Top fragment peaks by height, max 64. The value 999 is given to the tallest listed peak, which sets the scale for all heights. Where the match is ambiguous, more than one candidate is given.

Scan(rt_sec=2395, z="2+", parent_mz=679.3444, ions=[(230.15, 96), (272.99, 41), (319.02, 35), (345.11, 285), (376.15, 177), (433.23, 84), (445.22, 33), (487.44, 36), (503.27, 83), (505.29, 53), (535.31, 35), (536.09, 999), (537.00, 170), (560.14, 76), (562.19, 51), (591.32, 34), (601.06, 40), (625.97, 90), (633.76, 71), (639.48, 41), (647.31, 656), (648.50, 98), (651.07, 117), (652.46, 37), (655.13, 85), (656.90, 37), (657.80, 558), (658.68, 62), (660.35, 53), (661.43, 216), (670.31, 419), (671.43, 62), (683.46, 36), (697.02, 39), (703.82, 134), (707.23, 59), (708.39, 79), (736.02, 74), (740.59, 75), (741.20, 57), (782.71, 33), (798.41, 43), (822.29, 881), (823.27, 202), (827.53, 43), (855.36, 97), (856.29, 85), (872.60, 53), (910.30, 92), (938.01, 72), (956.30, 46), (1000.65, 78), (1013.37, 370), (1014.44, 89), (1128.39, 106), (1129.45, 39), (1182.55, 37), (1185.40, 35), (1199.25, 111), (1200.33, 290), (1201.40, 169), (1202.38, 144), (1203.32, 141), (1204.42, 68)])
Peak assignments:
mz,ion
376.15,y1
536.09,y2
798.41,y4
855.36,y5
956.30,y6
1013.37,y7
345.11,b1
503.27,b3
560.14,b4
707.23,b5
822.29,b6
670.31,precursor-H2O²⁺
537.00,y2+i
823.27,b6+i
1014.44,y7+i
ID: [+229.1629]-DGTGFDC[+57.0215]K[+229.1629]
Confidence in the match: very strong, 99%
Mods: a TMT 6/10/11-plex tag on the N-terminus, carbamidomethylation on C7 and a TMT 6/10/11-plex tag on K8
Backbone bonds with an ion: 7 of 7
Protein: DmX-like protein 2 (Dmxl2, Q8BPN8)
Protein's organism: Mus musculus
Neutral mass: 1356.674 Da
Residues whose order the peaks leave open: none

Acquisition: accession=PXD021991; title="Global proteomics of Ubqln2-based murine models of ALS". Species in the dataset: Homo sapiens and Mus musculus. Experimental condition: material: hippocampus; tmt channels: Ubqln2 knockout and wild type littermates mixed; method: TMT10-plex SPS-MS3, Orbitrap Fusion; fraction: 12. Enzymatic digestion was performed using trypsin. Note that fragmentation was by CID. Fragment tolerance: 0.5 m/z.